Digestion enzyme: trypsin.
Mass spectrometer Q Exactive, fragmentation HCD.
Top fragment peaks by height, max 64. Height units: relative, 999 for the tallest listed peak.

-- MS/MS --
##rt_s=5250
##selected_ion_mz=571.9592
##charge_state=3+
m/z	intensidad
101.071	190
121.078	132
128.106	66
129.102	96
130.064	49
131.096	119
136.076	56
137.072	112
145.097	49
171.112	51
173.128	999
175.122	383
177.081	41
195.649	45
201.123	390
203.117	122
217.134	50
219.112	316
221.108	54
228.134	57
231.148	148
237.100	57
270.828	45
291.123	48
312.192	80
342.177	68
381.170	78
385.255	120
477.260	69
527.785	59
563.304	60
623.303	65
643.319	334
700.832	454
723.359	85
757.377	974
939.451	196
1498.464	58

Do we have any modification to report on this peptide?
Yes. Reportable: carbamidomethylation on C5.

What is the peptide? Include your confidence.
TVIDC(cam)ATGRPEEPIR
Posterior probability: 99%
Other contenders: none found

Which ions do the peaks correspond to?
  173.128 a2
  175.122 y1
  201.123 b2
  385.255 y3
  477.260 y8^2
  527.785 y9^2
  563.304 y10^2
  643.319 y11^2
  700.832 y12^2
  757.377 y13^2

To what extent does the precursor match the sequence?
theoretical_mz=571.9578; error=+2.4 ppm.

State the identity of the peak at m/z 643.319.
m/z 643.319 is assigned as y11^2, that is, the last 11 residues (CATGRPEEPIR), charge 2+.